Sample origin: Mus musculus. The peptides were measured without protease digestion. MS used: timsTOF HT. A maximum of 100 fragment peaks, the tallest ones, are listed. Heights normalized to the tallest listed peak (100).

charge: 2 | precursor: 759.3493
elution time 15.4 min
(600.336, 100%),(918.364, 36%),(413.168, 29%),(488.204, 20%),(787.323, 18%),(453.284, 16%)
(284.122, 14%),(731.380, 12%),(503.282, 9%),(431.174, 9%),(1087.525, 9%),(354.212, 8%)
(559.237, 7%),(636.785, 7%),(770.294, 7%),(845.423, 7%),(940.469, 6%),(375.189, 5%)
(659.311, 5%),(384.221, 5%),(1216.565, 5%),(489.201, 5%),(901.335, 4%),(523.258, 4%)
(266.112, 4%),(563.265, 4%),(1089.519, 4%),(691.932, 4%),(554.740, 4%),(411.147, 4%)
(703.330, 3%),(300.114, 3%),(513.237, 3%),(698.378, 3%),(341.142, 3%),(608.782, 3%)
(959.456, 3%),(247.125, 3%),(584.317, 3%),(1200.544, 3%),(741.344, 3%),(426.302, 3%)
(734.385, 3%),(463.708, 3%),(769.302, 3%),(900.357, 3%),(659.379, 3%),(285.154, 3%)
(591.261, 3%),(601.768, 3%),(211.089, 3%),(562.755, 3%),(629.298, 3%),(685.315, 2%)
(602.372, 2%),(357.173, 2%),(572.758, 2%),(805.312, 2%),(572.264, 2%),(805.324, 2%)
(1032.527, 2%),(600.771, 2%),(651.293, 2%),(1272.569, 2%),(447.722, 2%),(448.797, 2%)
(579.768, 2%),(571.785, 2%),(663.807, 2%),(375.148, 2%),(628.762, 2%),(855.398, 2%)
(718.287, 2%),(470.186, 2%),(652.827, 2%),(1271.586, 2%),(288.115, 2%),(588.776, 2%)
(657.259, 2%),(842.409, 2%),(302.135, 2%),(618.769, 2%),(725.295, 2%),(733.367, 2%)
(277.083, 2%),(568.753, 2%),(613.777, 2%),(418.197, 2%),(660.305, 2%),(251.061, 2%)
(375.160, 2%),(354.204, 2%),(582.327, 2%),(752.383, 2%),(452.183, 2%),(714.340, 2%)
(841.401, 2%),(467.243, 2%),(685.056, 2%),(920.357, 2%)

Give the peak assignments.
y2+ 247.13, b3-H2O+ 284.12, b3+ 302.14, int PKQ 354.21, y3-H2O+ 357.17, y3+ 375.19, b4-H2O+ 413.17, b4+ 431.17, int PKQV 453.28, b5-H2O+ 470.19, b5+ 488.20, y4+ 503.28, b6+ 559.24, b11++ 572.26, y5-H2O+ 582.33, y5+ 600.34, y11++ 608.78, y12++ 659.31, y6-NH3+ 714.34, y6+ 731.38, b8-H2O+ 769.30, b8-NH3+ 770.29, b8+ 787.32, y7+ 845.42, b9-H2O+ 900.36, b9-NH3+ 901.34, b9+ 918.36, y8+ 959.46, y10+ 1087.53, y11+ 1216.57, b12+ 1271.59

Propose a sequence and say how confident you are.
(+42.01)-ASTEGANNMPKQVE
Conf.: 0.99